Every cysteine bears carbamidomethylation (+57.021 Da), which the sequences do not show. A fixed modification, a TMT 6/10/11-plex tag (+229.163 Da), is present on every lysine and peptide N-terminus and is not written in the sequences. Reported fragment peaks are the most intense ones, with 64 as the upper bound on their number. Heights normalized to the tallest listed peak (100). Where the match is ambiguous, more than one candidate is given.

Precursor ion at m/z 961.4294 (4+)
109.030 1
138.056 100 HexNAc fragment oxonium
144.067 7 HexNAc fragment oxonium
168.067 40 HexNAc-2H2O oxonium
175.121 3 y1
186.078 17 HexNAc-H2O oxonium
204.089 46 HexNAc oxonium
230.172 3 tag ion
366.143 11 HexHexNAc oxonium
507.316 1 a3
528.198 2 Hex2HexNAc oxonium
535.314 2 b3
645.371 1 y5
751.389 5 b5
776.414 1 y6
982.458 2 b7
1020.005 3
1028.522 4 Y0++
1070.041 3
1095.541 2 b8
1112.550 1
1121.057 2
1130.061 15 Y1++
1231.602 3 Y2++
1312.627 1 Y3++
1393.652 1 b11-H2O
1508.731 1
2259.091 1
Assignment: GTFTDCALANMTQQIR plus an N-glycan near 1785 Da; its composition is open, taking the precursor as the M+2 isotope peak, probability 90%
Neutral mass: 3841.688 Da

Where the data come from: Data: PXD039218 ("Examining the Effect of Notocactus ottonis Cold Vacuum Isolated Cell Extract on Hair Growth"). Experimental condition: organism: Mus musculus; material: skin; treatment: vehicle (propylene glycol, ethanol, water); time: 1 week; fraction: 4. Digestion of the proteins employed trypsin. Data were collected with HCD fragmentation on Q Exactive.